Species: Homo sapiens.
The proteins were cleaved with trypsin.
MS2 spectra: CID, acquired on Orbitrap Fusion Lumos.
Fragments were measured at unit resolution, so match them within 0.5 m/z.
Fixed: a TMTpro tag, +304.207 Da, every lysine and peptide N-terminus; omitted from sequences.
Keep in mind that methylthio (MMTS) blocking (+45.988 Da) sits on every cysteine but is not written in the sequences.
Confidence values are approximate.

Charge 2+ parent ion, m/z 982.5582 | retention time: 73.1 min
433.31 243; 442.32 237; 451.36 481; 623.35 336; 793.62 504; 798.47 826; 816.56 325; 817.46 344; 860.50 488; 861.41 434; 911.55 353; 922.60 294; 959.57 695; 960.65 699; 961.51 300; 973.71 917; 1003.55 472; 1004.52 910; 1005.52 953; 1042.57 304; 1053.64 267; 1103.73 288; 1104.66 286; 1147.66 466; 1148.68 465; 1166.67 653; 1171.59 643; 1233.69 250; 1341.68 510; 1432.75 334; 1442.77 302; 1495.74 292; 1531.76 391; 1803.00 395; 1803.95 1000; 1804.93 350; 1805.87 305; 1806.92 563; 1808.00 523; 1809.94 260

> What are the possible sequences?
{"HLQDLMEGLTAK": "99%"}

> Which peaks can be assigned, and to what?
y_1 +K (451.36), y_3 +TA (623.35), y_5 +GL (793.62), y_6 +E (922.60), y_7 +M (1053.64), y_8 +L (1166.67), b_1 +H (442.32), b_4 +LQD (798.47), b_5 +L (911.55), b_6 +M (1042.57), b_7 +E (1171.59), b_9 +GL (1341.68), b_10 +T (1442.77), y_1-H2O (433.31), b_11-H2O (1495.74), parent-H2O 2+ (973.71)

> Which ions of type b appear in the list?
b1, b4, b5, b6, b7, b9 and b10.

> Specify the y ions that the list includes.
y1, y3, y5, y6, y7 and y8.